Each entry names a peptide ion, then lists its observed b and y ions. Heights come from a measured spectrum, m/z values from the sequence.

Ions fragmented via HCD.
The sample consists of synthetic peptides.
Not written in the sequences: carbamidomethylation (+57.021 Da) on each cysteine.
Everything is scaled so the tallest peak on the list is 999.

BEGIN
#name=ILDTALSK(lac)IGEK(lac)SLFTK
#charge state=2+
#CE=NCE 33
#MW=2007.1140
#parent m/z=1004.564
mass Intensity Ion
147.113 186 y(1)
227.175 251 b(2)
248.160 220 y(2)
342.202 241 b(3)
395.229 317 y(3)
443.250 74 b(4)
508.313 140 y(4)
514.287 331 b(5)
595.345 270 y(5)
627.371 59 b(6)
714.403 52 b(7)
795.461 269 y(6)
914.519 121 b(8)
924.504 119 y(7)
981.525 999 y(8)
1094.609 524 y(9)
1294.725 326 y(10)
1381.757 585 y(11)
1494.841 342 y(12)
1565.879 120 y(13)
1781.953 79 y(15)
END

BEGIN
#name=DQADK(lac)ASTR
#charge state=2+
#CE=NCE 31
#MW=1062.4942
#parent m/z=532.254
mass Intensity Ion
175.119 116 y(1)
244.093 674 b(2)
276.167 87 y(2)
315.130 103 b(3)
317.680 28 y(5)++
363.199 275 y(3)
375.193 19 y(6)++
410.712 13 y(7)++
430.157 29 b(4)
434.236 410 y(4)
445.199 1 b(8)++
630.273 19 b(5)
634.352 355 y(5)
701.310 8 b(6)
749.379 510 y(6)
820.416 999 y(7)
889.390 2 b(8)
948.474 3 y(8)
END

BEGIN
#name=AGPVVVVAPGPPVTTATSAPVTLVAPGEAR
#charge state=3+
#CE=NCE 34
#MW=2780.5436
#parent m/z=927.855
mass Intensity Ion
175.119 145 y(1)
226.119 118 b(3)
246.156 90 y(2)
325.187 112 b(4)
424.255 213 b(5)
523.324 190 b(6)
529.273 233 y(5)
555.319 29 y(11)++
600.310 241 y(6)
622.392 183 b(7)
693.429 216 b(8)
699.378 220 y(7)
812.462 103 y(8)
847.504 29 b(10)
913.510 210 y(9)
968.031 39 y(20)++
1012.579 50 y(10)
1080.587 18 y(23)++
1109.631 999 y(11)
1140.678 25 b(13)
1180.668 87 y(12)
1241.725 16 b(14)
1267.700 109 y(13)
1368.748 98 y(14)
1439.785 27 y(15)
1540.833 29 y(16)
1641.881 20 y(17)
1672.927 19 b(19)
END

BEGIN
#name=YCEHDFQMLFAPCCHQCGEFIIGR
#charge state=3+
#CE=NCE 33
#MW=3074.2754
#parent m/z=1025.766
mass Intensity Ion
175.119 255 y(1)
232.140 308 y(2)
324.101 121 b(2)
345.224 186 y(3)
453.144 61 b(3)
458.309 92 y(4)
490.682 102 b(7)++
590.203 288 b(4)
605.377 233 y(5)
608.798 86 y(10)++
705.230 349 b(5)
768.829 133 y(12)++
791.441 209 y(7)
817.355 999 y(13)++
852.298 138 b(6)
852.874 267 y(14)++
926.408 90 y(15)++
951.472 571 y(8)
980.357 271 b(7)
982.950 75 y(16)++
1048.470 53 y(17)++
1079.530 416 y(9)
1111.397 244 b(8)
1216.589 249 y(10)
1224.481 234 b(9)
1371.550 122 b(10)
1376.598 172 y(22)++
1376.620 172 y(11)
1442.587 188 b(11)
1536.650 83 y(12)
1633.703 497 y(13)
1704.740 134 y(14)
1851.809 77 y(15)
END

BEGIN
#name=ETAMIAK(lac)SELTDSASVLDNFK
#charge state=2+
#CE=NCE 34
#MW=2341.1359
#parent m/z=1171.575
mass Intensity Ion
147.113 145 y(1)
231.098 111 b(2)
294.181 211 y(2)
302.135 999 b(3)
408.224 398 y(3)
433.175 422 b(4)
523.251 470 y(4)
546.259 196 b(5)
617.296 117 b(6)
636.335 768 y(5)
735.404 219 y(6)
817.412 123 b(7)
822.436 481 y(7)
893.473 93 y(8)
980.505 365 y(9)
1095.532 354 y(10)
1196.579 409 y(11)
1309.663 316 y(12)
1438.706 154 y(13)
1525.738 587 y(14)
1796.891 135 y(16)
END

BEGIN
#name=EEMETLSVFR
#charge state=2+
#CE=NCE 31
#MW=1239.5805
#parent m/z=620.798
mass Intensity Ion
175.119 250 y(1)
259.092 290 b(2)
311.190 5 y(5)++
322.187 115 y(2)
390.133 59 b(3)
421.256 119 y(3)
426.235 7 y(7)++
491.755 1 y(8)++
508.288 408 y(4)
519.176 4 b(4)
556.276 22 y(9)++
621.372 999 y(5)
722.420 430 y(6)
733.307 8 b(6)
851.462 272 y(7)
982.503 202 y(8)
1111.545 18 y(9)
END

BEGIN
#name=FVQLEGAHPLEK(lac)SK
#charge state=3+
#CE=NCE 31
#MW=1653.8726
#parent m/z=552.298
mass Intensity Ion
147.113 297 y(1)
234.145 228 y(2)
247.144 382 b(2)
375.203 199 b(3)
387.224 166 y(6)++
434.261 144 y(3)
455.753 178 y(7)++
491.272 39 y(8)++
519.783 243 y(9)++
563.304 122 y(4)
584.304 249 y(10)++
611.317 4 b(11)++
640.846 466 y(11)++
676.388 69 y(5)
704.875 277 y(12)++
754.891 220 b(13)++
773.440 999 y(6)
882.447 11 b(8)
910.499 90 y(7)
981.536 30 y(8)
1038.558 88 y(9)
1167.600 117 y(10)
1280.684 13 y(11)
END

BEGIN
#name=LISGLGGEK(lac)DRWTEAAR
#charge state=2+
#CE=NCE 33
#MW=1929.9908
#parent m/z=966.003
mass Intensity Ion
175.119 260 y(1)
227.175 24 b(2)
314.207 86 b(3)
371.229 21 b(4)
484.313 36 b(5)
541.334 171 b(6)
598.356 185 b(7)
1333.650 183 y(10)
1390.671 999 y(11)
1617.798 106 y(14)
END

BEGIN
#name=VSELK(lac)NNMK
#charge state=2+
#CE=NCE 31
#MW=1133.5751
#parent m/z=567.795
mass Intensity Ion
147.113 488 y(1)
187.108 522 b(2)
278.153 152 y(2)
316.150 118 b(3)
353.681 101 y(5)++
392.196 260 y(3)
410.223 143 y(6)++
474.745 33 y(7)++
506.239 534 y(4)
518.261 98 y(8)++
706.355 999 y(5)
743.393 41 b(6)
819.439 647 y(6)
857.436 15 b(7)
948.482 555 y(7)
1035.514 732 y(8)
END

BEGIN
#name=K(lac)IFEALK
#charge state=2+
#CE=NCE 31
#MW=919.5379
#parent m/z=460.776
mass Intensity Ion
147.113 239 y(1)
260.197 37 y(2)
314.207 58 b(2)
331.181 7 b(5)++
460.277 630 y(4)
461.276 999 b(3)
607.345 131 y(5)
661.356 20 b(5)
720.429 108 y(6)
END

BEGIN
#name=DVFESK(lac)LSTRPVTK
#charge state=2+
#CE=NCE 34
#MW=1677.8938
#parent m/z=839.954
mass Intensity Ion
147.113 466 y(1)
215.103 650 b(2)
248.160 451 y(2)
362.171 316 b(3)
444.282 317 y(4)
491.214 145 b(4)
578.246 158 b(5)
594.851 148 y(10)++
600.383 157 y(5)
701.430 281 y(6)
732.906 167 y(12)++
788.462 999 y(7)
901.547 885 y(8)
1101.663 414 y(9)
1188.695 739 y(10)
1317.737 338 y(11)
1431.748 125 b(12)
1464.806 211 y(12)
END

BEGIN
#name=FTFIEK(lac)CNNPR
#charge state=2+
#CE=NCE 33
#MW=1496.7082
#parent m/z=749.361
mass Intensity Ion
175.119 999 y(1)
249.123 678 b(2)
272.172 603 y(2)
396.192 187 b(3)
500.258 322 y(4)
END

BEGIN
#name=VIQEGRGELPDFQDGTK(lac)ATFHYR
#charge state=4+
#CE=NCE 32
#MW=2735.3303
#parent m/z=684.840
mass Intensity Ion
175.119 158 y(1)
208.108 1 y(4)+++
213.160 111 b(2)
238.124 12 y(3)++
338.182 59 y(2)
341.218 27 b(3)
342.195 25 b(6)++
423.207 11 y(10)+++
435.227 4 b(8)++
470.261 10 b(4)
475.241 51 y(3)
491.769 2 b(9)++
497.759 23 y(7)++
514.916 8 y(12)+++
527.282 50 b(5)
576.793 60 y(9)++
585.609 14 y(14)+++
597.809 10 b(11)++
622.310 63 y(4)
634.307 32 y(10)++
648.322 2 b(17)+++
671.344 15 b(12)++
685.325 999 y(17)+++
698.336 1 y(11)++
723.357 71 y(5)
737.359 6 y(18)+++
756.366 24 y(19)+++
771.870 20 y(12)++
794.394 91 y(6)
800.392 27 b(21)+++
829.384 3 y(13)++
842.067 11 y(21)+++
869.448 66 b(8)
877.910 44 y(14)++
934.452 5 y(15)++
982.532 63 b(9)
994.510 36 y(7)
1095.558 16 y(8)
1105.535 1 y(18)++
1152.580 27 y(9)
1194.611 9 b(11)
1267.607 25 y(10)
1395.665 5 y(11)
1542.734 7 y(12)
1657.760 1 y(13)
END

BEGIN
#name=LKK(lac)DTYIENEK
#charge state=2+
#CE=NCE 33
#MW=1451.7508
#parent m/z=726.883
mass Intensity Ion
147.113 310 y(1)
242.186 292 b(2)
276.155 96 y(2)
390.198 322 y(3)
442.302 339 b(3)
519.241 350 y(4)
557.329 86 b(4)
606.293 108 y(9)++
632.325 138 y(5)
670.341 607 y(10)++
795.388 189 y(6)
821.440 104 b(6)
896.436 369 y(7)
934.524 92 b(7)
1011.463 678 y(8)
1211.579 999 y(9)
END